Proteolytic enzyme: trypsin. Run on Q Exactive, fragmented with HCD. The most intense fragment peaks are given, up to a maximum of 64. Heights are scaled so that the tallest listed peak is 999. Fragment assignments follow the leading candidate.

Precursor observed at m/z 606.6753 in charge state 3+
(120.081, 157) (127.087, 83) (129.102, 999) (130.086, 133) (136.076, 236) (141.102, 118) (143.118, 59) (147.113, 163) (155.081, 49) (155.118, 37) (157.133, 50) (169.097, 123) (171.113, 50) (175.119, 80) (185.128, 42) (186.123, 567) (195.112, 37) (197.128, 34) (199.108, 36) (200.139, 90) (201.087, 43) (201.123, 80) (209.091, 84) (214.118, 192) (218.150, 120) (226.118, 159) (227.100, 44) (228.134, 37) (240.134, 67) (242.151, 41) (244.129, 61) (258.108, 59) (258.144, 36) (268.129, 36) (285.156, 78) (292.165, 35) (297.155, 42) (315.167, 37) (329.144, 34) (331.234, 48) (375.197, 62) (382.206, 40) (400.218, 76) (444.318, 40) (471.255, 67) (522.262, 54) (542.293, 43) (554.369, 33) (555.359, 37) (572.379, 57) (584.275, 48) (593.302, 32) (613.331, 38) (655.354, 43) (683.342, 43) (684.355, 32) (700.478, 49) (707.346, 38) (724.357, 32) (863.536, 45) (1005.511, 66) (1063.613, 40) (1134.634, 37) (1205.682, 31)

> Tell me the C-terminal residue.
Lysine (K).

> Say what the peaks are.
{"y1": 147.113, "y2": 218.150, "y3": 331.234, "y4": 444.318, "y5": 572.379, "y6": 700.478, "y7": 863.536, "y9": 1063.613, "y11": 1205.682, "b2": 214.118, "b3": 285.156, "b6": 613.331, "y1-H2O": 129.102, "y1-NH3": 130.086, "y2-H2O": 200.139, "y2-NH3": 201.123, "b3-NH3": 268.129, "a2": 186.123, "internal-VAA": 242.151, "internal-AAKE": 400.218, "Imm-Y": 136.076}

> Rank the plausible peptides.
NVAAKEAAAEYKQLLAK (near certain, 99%)